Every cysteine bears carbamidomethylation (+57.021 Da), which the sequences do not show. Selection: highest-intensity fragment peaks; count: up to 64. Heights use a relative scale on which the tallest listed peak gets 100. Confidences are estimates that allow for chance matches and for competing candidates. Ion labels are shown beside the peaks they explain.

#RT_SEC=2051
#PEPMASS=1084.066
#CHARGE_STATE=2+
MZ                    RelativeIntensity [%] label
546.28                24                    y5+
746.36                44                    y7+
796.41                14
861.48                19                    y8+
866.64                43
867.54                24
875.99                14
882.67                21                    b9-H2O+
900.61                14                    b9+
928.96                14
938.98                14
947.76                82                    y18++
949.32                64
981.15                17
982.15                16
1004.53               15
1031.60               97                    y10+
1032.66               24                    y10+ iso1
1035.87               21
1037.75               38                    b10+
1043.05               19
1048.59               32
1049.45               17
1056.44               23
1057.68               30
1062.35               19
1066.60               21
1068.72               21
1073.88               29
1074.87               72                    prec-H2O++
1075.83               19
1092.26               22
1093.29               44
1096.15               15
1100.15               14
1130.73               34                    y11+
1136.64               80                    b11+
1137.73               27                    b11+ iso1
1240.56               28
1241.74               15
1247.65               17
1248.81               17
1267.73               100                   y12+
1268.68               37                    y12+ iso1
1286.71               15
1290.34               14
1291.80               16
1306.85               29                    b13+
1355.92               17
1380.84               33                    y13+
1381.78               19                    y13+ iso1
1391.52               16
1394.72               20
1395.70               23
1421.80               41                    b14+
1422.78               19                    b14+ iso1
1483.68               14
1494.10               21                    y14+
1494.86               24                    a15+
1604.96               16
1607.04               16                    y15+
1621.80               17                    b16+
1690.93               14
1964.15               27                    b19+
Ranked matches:
1) SADGTELLIHVGIDTVNLDGK [99%]
Mods: none; Formula: C93H155N25O34; Theoretical neutral mass: 2166.1168 Da; Share of listed intensity explained: 54%; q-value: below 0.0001; Precursor neutral mass: 2166.117 Da

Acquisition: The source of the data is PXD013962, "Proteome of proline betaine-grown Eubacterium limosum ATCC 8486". organism=Eubacterium limosum. Anaerobic cultures harvested at OD600 0.45; cryogrinding, RIPA and urea/thiourea lysis, TCA precipitation, trypsin digestion; 2D LC (high-pH C18, 8 fractions, then low-pH C18) on Orbitrap Fusion with CID/ETD ion-trap MS2. Protein cleavage by trypsin. Mass spectrometer: Orbitrap Fusion. The fragment scans are low resolution (about ±0.5 m/z).